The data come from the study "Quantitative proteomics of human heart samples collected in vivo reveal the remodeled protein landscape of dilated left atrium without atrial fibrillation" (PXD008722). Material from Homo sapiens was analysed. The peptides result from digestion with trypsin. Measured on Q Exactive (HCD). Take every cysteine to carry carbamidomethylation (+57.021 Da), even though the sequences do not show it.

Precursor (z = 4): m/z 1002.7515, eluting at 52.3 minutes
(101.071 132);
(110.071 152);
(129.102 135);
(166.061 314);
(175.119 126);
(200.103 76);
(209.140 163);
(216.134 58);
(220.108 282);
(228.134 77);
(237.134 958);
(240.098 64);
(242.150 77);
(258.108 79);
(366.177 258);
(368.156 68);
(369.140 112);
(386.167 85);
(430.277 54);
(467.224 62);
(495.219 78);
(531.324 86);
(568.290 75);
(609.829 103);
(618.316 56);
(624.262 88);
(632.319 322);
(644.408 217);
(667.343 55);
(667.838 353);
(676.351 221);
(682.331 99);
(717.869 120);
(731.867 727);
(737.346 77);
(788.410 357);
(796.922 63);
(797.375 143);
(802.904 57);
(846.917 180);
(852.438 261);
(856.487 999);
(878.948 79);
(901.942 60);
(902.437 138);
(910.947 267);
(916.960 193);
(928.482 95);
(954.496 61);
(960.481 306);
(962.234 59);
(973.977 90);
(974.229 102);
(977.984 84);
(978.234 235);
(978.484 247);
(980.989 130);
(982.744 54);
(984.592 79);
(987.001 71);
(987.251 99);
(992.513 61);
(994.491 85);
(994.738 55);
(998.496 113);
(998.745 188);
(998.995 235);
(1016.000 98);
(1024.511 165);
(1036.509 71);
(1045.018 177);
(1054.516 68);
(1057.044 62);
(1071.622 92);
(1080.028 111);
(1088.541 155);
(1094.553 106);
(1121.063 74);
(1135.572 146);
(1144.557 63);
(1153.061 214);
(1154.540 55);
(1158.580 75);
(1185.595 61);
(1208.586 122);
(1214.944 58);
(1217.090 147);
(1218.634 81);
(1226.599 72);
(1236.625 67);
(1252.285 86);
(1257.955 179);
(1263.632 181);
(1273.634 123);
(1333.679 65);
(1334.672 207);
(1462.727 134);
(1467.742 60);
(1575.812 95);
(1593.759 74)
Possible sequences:
1. VHEEEIRELQAQLQEQQVQVEMDM[Oxidation]SKPDLTAALR, 0.99
Modifications: oxidation on M24
Molecular formula: C168H279N49O60S2
Monoisotopic mass: 4006.9728 Da
Bond coverage: 27 of 33
Species: Homo sapiens
Neutral mass: 4006.977 Da
Assignments: 175.119 (y1) | 430.277 (y4) | 531.324 (y5) | 644.408 (y6) | 856.487 (y8) | 984.592 (y9) | 1071.622 (y10) | 609.829 (y11(2+)) | 1333.679 (y12) | 667.343 (y12(2+)) | 1593.759 (y14) | 846.917 (y15(2+)) | 910.947 (y16(2+)) | 960.481 (y17(2+)) | 1024.511 (y18(2+)) | 1088.541 (y19(2+)) | 1153.061 (y20(2+)) | 1217.090 (y21(2+)) | 1273.634 (y22(2+)) | 1214.944 (y31(3+)) | 1257.955 (y32(3+)) | 977.984 (y33(4+)) | 237.134 (b2) | 366.177 (b3) | 495.219 (b4) | 624.262 (b5) | 737.346 (b6) | 1135.572 (b9) | 568.290 (b9(2+)) | 1263.632 (b10) | 632.319 (b10(2+)) | 1334.672 (b11) | 667.838 (b11(2+)) | 1462.727 (b12) | 731.867 (b12(2+)) | 1575.812 (b13) | 788.410 (b13(2+)) | 852.438 (b14(2+)) | 916.960 (b15(2+)) | 980.989 (b16(2+)) | 1045.018 (b17(2+)) | 1094.553 (b18(2+)) | 1158.580 (b19(2+)) | 878.948 (y16-CH4SO(2+)) | 901.942 (y16-H2O(2+)) | 902.437 (y16-NH3(2+)) | 928.482 (y17-CH4SO(2+)) | 992.513 (y18-CH4SO(2+)) | 1016.000 (y18-NH3(2+)) | 1080.028 (y19-NH3(2+)) | 1121.063 (y20-CH4SO(2+)) | 1144.557 (y20-NH3(2+)) | 1208.586 (y21-NH3(2+)) | 1036.509 (b17-NH3(2+)) | 209.140 (a2) | 467.224 (a4) | 998.496 (parent-NH3(4+)) | 200.103 (int QA) | 216.134 (int SK) | 228.134 (int QV) | 240.098 (int QE-H2O) | 242.150 (int LQ) | 258.108 (int QE) | 368.156 (int QEQ-H2O) | 386.167 (int QEQ) | 101.071 (imm. Q) | 110.071 (imm. H) | 978.234 (y33(4+) iso1) | 978.484 (y33(4+) iso2) | 998.745 (parent-NH3(4+) iso1) | 998.995 (parent-NH3(4+) iso2)